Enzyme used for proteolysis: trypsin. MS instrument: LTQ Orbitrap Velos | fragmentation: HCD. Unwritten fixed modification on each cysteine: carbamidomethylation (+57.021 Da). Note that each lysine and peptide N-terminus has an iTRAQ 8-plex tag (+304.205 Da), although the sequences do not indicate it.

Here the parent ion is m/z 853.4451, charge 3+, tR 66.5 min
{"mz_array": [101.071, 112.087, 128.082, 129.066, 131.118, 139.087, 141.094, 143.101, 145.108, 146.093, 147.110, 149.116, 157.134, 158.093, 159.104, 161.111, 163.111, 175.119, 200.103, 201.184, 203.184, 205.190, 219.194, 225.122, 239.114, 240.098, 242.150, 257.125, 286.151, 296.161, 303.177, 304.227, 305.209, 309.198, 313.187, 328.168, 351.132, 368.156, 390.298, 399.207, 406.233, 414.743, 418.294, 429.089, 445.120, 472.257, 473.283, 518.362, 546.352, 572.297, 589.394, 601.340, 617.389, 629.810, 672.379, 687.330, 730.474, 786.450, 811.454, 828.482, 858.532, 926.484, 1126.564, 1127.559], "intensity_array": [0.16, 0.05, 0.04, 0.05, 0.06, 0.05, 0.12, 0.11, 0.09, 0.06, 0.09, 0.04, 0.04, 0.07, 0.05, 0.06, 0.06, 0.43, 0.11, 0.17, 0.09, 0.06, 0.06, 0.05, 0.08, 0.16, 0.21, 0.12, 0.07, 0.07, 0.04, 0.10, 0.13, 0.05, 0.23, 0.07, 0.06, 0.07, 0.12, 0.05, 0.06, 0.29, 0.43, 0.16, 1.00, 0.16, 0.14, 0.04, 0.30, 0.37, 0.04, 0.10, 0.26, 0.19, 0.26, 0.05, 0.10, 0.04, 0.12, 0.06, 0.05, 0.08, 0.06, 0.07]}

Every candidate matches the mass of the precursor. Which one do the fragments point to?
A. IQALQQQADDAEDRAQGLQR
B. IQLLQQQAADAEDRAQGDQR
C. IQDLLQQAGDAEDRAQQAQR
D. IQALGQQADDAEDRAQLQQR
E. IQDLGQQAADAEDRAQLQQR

A (IQALQQQADDAEDRAQGLQR).

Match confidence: 0.99
Annotation:
imm Q: 101.071
imm R-17: 112.087
y1-17: 158.093
y1: 175.119
internal QA: 200.103
internal LQ: 242.150
internal QQ: 257.125
y2-17: 286.151
y2: 303.177
tag ion: 305.209
internal QAL: 313.187
a1: 390.298
y7-17(2+): 406.233
y7(2+): 414.743
b1: 418.294
y8(2+): 472.257
y4: 473.283
a2: 518.362
b2: 546.352
y10(2+): 572.297
a3: 589.394
y5: 601.340
b3: 617.389
y11(2+): 629.810
y6: 672.379
y12(2+): 687.330
b4: 730.474
y7-17: 811.454
y7: 828.482
b5: 858.532
y8-17: 926.484
y10-17: 1126.564
y10-17+i: 1127.559